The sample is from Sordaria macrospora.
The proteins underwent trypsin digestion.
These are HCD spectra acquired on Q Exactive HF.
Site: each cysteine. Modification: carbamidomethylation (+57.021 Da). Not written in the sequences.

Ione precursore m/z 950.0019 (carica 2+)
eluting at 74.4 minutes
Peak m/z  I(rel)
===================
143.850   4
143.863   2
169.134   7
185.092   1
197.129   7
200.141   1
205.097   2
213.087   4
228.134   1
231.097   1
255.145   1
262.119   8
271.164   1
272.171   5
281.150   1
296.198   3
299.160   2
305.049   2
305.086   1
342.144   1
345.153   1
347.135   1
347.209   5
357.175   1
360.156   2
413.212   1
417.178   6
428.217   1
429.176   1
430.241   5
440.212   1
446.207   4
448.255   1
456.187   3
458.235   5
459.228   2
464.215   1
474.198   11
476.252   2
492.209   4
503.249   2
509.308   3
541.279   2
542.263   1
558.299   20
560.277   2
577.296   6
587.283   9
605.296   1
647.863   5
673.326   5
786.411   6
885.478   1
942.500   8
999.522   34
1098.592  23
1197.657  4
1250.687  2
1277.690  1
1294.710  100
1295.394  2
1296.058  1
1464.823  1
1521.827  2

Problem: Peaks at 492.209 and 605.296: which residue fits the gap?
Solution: Gap 113.087: leucine or isoleucine (L/I), residue mass 113.084.

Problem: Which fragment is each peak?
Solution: y13 (1294.710); y10 (999.522); y11 (1098.592); y5 (558.299); b5-H2O (474.198); b6-H2O (587.283); y9 (942.500); internal-FGG (262.119); internal-PV (197.129); internal-PV-CO (169.134); y7 (786.411); a6 (577.296); b4-H2O (417.178); y2 (272.171); y13²⁺ (647.863); y6 (673.326); y4 (430.241); b5 (492.209); b2-H2O (213.087); y12 (1197.657); internal-PVV (296.198); internal-PVVGGV (509.308); b3-H2O (360.156); internal-FG (205.097); y16 (1521.827); y5-NH3 (541.279); b6 (605.296); y4-NH3 (413.212); internal-GGL (228.134); y8 (885.478); a5 (464.215); y2-NH3 (255.145); y13-NH3 (1277.690); b2 (231.097); internal-LDQ (357.175); y15 (1464.823)

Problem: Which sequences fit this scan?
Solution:
* ETFGGLPVVGGVLDQGTPR: 99%

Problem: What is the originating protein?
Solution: FAD/NAD(P)-binding domain-containing protein (SMACR_07747, A0A8S8ZJ76), residues 413 to 431.

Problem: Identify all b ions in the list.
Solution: b2, b5 and b6.